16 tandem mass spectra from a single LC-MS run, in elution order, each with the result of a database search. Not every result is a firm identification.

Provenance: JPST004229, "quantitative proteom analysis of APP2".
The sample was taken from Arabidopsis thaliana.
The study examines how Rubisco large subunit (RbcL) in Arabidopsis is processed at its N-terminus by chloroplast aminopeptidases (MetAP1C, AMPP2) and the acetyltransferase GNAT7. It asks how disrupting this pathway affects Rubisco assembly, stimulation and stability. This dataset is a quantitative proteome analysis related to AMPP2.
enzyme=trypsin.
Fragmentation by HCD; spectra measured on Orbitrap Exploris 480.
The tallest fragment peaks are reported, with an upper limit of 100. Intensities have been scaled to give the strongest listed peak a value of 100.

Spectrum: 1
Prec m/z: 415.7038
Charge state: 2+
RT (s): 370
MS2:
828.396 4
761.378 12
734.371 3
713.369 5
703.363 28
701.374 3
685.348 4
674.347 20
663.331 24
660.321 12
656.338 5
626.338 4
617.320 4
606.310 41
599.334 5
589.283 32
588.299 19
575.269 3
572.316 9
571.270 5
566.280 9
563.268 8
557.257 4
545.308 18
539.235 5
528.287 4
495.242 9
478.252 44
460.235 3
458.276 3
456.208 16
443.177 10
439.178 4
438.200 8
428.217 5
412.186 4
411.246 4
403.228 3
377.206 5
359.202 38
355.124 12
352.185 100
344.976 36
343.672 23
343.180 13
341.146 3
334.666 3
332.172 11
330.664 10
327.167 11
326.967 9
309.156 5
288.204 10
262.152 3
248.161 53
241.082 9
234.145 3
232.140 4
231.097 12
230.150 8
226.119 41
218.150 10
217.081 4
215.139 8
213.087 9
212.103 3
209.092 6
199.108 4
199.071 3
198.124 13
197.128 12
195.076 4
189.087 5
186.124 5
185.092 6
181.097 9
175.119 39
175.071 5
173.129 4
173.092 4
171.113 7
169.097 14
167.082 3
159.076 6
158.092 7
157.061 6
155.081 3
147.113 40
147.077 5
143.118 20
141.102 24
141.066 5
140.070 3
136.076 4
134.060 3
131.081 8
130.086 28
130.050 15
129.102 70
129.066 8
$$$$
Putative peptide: EENVPSR (90%)
Mods: none; Molecular formula: C33H55N11O14; Theoretical neutral mass: 829.3930 Da; Backbone bonds with an ion: 5 of 6; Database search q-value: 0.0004
Matched peaks:
y1-17 158.092
y1 175.119
a2 231.097
b2-18 241.082
y2 262.152
b3-18 355.124
y3 359.202
y4 458.276
y5 572.316

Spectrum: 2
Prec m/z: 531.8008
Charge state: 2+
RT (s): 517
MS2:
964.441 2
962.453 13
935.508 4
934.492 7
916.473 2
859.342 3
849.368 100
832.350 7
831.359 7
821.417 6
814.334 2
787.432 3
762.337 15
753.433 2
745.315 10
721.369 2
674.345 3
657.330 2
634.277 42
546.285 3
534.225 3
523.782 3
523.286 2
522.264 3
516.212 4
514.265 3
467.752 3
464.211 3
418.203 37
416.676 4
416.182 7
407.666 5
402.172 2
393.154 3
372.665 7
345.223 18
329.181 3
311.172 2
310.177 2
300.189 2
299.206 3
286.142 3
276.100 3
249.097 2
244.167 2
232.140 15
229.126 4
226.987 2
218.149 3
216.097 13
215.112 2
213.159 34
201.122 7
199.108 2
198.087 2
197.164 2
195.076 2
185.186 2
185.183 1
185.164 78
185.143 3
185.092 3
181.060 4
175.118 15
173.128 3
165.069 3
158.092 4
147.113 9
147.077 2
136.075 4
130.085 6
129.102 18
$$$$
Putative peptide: KIERPEYK (85%)
Mods: none; Molecular formula: C48H79N13O14; Theoretical neutral mass: 1061.5869 Da; Backbone bonds with an ion: 4 of 7; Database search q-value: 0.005
Matched peaks:
y1-18 129.102
y1-17 130.085
Imm-Y 136.075
y1 147.113
y2 310.177
y7^2+ 467.752
p-17^2+ 523.286
b6 753.433
y6 821.417
b7 916.473
y7 934.492
Another precursor seems to contribute: VLSQTDGEGR, 2+, precursor 531.26. Ions: y1 175.118, b2 213.159, y2 232.140, b3 300.189, y4 418.203, y6 634.277, y7 762.337, y8 849.368, y9 962.453

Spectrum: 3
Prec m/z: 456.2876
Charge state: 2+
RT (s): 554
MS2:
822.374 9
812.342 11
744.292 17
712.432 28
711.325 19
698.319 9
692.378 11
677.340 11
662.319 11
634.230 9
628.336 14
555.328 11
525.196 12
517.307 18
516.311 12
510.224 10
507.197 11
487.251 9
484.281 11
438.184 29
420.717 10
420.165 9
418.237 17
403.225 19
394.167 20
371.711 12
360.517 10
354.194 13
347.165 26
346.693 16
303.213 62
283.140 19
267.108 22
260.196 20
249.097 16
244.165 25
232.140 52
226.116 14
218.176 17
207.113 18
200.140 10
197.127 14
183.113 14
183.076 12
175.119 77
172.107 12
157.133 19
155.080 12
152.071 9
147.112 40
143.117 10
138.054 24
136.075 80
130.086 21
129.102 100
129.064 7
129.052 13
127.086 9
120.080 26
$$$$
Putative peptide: KAPVGAQIK (90%)
Mods: none; Molecular formula: C41H74N12O11; Theoretical neutral mass: 910.5600 Da; Backbone bonds with an ion: 4 of 8; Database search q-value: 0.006; Taxon: Arabidopsis thaliana
Matched peaks:
y1-18 129.102
y1-17 130.086
y1 147.112
b2-17 183.113
b2 200.140
y2 260.196
y5 516.311
y7 712.432

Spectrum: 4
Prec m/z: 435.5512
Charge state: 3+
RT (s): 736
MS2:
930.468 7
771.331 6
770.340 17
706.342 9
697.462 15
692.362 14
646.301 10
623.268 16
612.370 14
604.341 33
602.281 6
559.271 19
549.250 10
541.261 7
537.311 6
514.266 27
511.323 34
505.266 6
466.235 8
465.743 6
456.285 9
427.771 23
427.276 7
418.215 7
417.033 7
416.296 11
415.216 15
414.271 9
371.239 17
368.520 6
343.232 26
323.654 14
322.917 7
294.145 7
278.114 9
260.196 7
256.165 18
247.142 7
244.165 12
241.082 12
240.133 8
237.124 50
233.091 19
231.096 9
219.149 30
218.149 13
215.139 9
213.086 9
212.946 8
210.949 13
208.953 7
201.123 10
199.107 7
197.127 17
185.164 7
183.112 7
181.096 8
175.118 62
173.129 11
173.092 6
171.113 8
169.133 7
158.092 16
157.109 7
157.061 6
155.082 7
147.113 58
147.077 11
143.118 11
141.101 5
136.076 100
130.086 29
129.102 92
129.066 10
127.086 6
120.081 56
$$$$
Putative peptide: YNPTHYREPK (90%)
Mods: none; Molecular formula: C59H85N17O17; Theoretical neutral mass: 1303.6309 Da; Backbone bonds with an ion: 6 of 9; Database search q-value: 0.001
Matched peaks:
y1-18 129.102
y1-17 130.086
Imm-Y 136.076
y1 147.113
y2 244.165
b2 278.114
y6^2+ 415.216
y7^2+ 465.743
y8-18^2+ 505.266
y8^2+ 514.266
y5 692.362
y7 930.468
Another precursor seems to contribute: EETPAPVK, 2+, precursor 435.73. Ions: y3 343.232, y4 414.271, y5 511.323, y6 612.370

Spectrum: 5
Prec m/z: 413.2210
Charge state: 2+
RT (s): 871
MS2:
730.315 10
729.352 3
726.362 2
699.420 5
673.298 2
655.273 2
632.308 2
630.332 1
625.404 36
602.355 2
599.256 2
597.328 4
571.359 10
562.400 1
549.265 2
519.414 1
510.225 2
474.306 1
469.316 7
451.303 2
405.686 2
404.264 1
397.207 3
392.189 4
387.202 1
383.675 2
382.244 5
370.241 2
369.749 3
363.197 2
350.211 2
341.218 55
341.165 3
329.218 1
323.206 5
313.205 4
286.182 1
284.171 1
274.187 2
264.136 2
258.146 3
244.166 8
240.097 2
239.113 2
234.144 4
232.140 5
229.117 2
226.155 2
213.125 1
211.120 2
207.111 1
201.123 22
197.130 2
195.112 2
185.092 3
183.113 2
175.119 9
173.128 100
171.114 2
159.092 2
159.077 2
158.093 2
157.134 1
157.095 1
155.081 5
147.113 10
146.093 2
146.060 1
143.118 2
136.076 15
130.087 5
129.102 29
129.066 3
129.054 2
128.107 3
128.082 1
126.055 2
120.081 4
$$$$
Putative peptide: VESIYSK (55%)
Matched peaks:
y1-18 129.102
y1-17 130.087
Imm-Y 136.076
y1 147.113
a2 201.123
b2 229.117
y2 234.144
y3 397.207
y5 597.328
y6 726.362

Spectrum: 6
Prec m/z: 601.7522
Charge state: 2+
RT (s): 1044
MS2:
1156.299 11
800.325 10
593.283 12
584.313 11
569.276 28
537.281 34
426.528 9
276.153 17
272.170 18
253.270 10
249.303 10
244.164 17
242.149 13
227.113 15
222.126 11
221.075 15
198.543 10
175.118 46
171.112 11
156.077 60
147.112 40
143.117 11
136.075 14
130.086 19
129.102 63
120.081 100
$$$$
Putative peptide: no reliable match

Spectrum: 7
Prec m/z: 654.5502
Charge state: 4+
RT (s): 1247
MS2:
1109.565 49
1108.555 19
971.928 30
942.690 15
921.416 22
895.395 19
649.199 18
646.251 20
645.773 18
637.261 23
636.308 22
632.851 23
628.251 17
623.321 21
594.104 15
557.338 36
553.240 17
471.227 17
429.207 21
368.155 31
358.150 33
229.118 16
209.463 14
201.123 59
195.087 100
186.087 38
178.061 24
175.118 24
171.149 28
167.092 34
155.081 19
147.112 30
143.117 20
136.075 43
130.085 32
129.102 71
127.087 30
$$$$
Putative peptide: none found

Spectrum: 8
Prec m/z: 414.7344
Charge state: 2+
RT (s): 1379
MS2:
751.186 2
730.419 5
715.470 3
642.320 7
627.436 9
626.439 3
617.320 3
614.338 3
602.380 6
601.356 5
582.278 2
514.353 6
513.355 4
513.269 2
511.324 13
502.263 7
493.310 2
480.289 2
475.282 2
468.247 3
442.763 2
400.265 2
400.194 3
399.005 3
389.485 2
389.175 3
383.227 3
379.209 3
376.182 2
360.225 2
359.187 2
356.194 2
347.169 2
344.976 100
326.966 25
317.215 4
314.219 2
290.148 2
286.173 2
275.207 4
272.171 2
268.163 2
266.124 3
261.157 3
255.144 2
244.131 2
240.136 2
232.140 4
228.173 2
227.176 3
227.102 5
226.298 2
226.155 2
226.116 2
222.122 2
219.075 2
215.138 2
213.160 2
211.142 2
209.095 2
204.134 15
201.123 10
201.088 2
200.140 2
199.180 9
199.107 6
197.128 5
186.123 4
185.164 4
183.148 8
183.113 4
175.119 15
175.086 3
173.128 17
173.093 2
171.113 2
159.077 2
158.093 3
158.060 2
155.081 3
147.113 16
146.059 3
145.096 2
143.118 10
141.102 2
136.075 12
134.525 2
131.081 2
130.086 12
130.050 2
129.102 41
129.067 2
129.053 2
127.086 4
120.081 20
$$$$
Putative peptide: no peptide assigned

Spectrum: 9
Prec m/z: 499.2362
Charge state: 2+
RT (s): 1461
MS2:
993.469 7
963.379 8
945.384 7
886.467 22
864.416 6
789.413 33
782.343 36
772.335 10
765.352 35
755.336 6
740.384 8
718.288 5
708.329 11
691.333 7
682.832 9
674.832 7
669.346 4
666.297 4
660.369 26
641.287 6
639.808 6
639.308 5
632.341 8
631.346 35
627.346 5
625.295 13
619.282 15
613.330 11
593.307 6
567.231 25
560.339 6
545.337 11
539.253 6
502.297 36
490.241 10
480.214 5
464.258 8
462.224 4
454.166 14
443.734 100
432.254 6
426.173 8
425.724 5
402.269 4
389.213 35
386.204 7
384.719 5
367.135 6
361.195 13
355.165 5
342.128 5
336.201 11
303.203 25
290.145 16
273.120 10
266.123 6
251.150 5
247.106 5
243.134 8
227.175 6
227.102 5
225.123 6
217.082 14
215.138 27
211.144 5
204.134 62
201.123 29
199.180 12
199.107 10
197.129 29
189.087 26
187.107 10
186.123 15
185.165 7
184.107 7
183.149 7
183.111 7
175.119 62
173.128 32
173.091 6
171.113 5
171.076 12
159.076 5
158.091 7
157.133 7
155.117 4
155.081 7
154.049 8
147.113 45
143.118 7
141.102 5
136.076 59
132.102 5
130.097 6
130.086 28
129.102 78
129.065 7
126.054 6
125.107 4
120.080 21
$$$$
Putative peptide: no peptide assigned

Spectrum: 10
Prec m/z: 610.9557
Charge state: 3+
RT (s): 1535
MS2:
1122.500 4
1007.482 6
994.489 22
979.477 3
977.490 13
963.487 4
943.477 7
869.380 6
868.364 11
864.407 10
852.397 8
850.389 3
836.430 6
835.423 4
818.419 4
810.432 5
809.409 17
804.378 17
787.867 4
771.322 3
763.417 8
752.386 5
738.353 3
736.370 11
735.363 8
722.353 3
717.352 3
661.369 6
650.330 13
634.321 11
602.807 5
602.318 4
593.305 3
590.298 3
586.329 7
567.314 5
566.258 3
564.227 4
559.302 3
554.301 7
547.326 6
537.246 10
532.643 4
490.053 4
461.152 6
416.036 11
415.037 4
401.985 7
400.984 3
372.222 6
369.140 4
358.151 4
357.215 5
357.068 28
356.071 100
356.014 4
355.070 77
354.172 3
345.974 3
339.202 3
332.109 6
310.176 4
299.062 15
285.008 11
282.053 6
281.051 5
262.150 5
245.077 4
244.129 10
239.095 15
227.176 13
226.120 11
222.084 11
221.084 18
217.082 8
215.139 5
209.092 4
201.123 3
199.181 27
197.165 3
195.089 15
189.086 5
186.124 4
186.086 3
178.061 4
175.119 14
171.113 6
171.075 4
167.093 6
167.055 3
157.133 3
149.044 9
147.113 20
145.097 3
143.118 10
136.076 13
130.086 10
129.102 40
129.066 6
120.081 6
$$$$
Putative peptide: GLGLHEEVQPSM(+15.99)DSSTK (90%)
Mods: oxidation on M12; Molecular formula: C75H123N21O30S; Theoretical neutral mass: 1829.8465 Da; Backbone bonds with an ion: 7 of 16; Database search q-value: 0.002
Matched peaks:
y1-18 129.102
y1-17 130.086
a2 143.118
y1 147.113
b2 171.113
y5 537.246
b7 736.370
y7 771.322
b8 835.423
y8 868.364
b9 963.487
Another precursor seems to contribute: DKIETPDQFK, 2+, precursor 610.81. Ions: b2 244.129, b3 357.215, y5 634.321, y6 735.363, y7 864.407, y8 977.490

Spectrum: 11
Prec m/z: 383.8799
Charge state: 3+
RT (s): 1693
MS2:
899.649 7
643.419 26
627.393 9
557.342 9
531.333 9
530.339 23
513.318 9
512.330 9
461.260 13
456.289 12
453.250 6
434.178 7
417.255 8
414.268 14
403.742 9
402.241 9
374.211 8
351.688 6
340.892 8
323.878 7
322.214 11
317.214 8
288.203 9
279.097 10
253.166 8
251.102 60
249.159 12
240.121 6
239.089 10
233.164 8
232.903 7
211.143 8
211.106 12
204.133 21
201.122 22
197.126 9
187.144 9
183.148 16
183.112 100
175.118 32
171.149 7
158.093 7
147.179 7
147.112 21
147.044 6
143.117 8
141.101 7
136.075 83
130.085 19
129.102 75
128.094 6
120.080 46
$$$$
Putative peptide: EVDYLLRNK (50%); else EVDYLIRNK (50%)
The I/L forms fit the peaks equally well.
Matched peaks, taking the likeliest candidate:
y1-18 129.102
y1-17 130.085
Imm-Y 136.075
y1 147.112
a2 201.122
b2-18 211.106
y5^2+ 322.214
y6^2+ 403.742
y3 417.255
y7^2+ 461.260
y4-18 512.330
y4 530.339
y5 643.419

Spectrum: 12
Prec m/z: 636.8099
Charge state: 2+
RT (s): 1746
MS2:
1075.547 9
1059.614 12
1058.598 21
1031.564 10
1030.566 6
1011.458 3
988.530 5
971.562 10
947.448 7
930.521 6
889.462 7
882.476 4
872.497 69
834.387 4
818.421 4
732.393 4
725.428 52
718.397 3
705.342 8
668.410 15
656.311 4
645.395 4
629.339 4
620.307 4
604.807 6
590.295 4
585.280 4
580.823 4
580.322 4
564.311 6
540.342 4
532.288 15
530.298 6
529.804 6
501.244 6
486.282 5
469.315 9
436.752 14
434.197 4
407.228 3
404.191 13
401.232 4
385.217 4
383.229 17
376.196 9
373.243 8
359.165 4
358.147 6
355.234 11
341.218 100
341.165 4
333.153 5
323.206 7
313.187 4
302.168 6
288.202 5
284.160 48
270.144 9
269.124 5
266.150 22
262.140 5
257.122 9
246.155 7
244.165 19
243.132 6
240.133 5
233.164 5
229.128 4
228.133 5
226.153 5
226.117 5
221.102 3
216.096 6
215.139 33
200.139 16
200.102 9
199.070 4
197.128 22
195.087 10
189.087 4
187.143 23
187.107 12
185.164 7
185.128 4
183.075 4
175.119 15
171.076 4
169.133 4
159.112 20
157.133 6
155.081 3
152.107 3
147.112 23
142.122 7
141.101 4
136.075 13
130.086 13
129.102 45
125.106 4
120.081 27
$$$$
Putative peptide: HM(+15.99)EIIEEIDK (90%)
Mods: oxidation on M2; Molecular formula: C54H89N13O20S; Theoretical neutral mass: 1271.6068 Da; Backbone bonds with an ion: 3 of 9; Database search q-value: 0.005
Matched peaks:
y1-18 129.102
y1-17 130.086
y1 147.112
b2-64 221.102
y2 262.140
y8 988.530

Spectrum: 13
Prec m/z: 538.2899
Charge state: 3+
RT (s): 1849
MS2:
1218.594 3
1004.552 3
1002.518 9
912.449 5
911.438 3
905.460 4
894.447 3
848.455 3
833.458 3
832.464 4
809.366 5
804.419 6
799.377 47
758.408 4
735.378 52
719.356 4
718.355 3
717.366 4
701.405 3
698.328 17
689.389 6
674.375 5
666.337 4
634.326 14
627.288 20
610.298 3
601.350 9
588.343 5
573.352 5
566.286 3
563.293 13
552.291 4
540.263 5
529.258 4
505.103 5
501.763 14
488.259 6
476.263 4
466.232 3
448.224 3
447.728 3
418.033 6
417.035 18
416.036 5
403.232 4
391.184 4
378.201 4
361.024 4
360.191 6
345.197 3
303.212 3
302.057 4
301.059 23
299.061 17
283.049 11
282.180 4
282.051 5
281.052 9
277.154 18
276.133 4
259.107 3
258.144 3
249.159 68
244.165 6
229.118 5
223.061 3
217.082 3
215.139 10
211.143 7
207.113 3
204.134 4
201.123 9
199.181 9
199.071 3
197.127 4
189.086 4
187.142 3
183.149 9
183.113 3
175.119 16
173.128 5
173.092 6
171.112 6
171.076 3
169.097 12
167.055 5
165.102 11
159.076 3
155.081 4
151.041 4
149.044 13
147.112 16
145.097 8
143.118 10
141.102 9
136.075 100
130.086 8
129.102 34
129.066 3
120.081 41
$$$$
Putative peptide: APLIDTPTDTGEVKR (90%)
Mods: none; Molecular formula: C69H117N19O25; Theoretical neutral mass: 1611.8468 Da; Backbone bonds with an ion: 11 of 14; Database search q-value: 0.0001
Matched peaks:
a2 141.102
b2 169.097
y1 175.119
b3 282.180
y2 303.212
y6^2+ 345.197
y9^2+ 501.763
y10^2+ 552.291
y5 588.343
y12^2+ 666.337
y6 689.389
y7 804.419
y8 905.460
y9 1002.518
y11 1218.594

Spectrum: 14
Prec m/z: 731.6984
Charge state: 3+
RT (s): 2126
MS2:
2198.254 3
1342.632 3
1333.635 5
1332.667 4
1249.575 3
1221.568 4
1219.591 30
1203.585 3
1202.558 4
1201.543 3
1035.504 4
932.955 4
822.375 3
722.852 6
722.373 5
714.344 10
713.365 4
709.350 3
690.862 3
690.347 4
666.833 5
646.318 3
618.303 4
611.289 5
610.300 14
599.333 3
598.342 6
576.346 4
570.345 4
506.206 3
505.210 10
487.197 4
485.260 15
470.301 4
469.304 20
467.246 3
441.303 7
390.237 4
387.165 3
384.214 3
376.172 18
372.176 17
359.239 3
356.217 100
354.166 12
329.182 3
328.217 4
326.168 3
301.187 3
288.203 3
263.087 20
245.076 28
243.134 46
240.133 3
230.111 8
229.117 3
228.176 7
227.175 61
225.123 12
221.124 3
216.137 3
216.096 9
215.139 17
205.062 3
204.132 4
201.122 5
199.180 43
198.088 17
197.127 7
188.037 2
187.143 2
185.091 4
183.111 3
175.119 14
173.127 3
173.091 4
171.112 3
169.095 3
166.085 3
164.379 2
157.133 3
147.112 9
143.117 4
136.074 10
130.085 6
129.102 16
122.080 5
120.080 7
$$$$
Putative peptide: GSALGM(+15.99)VTQLPSNDETSVSKR (90%)
Mods: oxidation on M6; Molecular formula: C89H153N27O35S; Theoretical neutral mass: 2192.0743 Da; Backbone bonds with an ion: 7 of 20; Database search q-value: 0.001
Matched peaks:
y1 175.119
b3-18 198.088
b3 216.096
a4 301.187
b4 329.182
y5 576.346
y11^2+ 610.300
y12^2+ 666.833
y17^2+ 932.955
y9 1035.504
y11-17 1202.558
y11 1219.591
y12 1332.667

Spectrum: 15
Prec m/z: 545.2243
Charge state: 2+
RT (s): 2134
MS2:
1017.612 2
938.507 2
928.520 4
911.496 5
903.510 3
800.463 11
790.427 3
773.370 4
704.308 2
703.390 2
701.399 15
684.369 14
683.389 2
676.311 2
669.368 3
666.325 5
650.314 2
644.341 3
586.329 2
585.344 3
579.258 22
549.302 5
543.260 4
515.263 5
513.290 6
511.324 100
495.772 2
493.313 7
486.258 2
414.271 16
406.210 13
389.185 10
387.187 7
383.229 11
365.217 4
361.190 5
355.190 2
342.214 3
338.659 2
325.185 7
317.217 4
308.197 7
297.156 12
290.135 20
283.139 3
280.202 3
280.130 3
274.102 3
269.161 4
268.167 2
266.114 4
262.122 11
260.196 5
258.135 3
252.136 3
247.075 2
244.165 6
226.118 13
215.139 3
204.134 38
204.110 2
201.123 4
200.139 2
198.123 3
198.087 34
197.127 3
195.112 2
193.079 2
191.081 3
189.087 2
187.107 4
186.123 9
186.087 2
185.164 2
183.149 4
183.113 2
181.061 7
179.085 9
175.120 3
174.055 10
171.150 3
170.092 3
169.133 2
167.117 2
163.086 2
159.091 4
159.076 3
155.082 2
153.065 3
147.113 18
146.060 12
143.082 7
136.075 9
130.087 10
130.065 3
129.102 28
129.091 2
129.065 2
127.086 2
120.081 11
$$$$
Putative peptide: not identified

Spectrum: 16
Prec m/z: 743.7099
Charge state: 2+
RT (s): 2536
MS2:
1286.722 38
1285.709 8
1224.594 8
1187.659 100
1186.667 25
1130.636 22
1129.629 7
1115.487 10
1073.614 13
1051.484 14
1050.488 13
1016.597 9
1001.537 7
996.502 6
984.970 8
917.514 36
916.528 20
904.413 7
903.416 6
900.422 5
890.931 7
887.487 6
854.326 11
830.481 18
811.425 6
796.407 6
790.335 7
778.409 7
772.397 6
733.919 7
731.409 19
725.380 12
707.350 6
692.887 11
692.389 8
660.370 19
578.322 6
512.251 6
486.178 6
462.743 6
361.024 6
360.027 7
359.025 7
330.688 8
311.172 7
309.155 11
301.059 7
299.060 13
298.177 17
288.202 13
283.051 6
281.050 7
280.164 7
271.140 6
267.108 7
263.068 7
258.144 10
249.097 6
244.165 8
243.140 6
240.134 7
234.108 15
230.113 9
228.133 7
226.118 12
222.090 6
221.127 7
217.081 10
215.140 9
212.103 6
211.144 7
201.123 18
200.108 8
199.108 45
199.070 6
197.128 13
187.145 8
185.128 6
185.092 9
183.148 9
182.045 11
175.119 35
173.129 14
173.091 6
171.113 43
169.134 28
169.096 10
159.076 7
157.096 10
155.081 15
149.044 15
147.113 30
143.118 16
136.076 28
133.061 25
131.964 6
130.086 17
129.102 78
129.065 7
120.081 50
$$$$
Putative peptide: no reliable match